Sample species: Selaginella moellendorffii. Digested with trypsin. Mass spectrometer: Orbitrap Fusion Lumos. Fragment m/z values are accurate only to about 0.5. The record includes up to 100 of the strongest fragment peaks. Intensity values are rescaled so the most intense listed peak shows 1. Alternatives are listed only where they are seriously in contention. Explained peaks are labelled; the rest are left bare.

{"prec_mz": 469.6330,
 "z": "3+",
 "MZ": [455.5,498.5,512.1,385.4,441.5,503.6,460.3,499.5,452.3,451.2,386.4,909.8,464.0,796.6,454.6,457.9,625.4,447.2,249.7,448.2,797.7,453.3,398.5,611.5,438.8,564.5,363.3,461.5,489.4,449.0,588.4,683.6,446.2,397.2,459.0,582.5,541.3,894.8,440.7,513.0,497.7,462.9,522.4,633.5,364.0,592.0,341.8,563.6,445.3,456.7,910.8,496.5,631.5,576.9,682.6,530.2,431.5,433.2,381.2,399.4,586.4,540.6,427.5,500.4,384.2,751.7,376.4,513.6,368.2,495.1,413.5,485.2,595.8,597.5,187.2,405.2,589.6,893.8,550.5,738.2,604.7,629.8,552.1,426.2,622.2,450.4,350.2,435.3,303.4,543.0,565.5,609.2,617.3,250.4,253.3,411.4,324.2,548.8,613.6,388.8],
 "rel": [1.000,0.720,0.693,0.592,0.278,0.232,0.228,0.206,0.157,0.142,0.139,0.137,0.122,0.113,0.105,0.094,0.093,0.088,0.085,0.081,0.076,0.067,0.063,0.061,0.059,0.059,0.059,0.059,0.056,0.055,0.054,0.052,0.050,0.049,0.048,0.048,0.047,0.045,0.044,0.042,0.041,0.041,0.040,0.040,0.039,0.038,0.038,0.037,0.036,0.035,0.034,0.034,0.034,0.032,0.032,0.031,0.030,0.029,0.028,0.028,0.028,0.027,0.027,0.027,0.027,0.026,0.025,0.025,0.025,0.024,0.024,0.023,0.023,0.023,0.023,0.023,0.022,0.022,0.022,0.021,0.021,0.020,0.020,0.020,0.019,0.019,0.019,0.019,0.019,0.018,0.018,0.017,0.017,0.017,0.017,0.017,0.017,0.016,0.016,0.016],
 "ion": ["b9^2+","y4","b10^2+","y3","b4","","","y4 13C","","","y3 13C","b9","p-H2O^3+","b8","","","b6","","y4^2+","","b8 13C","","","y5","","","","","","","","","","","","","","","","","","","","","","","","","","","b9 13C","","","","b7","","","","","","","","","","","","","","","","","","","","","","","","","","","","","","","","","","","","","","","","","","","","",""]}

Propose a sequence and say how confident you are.
KAQLAIGNILPLR
Match confidence: near certain

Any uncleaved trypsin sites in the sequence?
1 missed: after K1.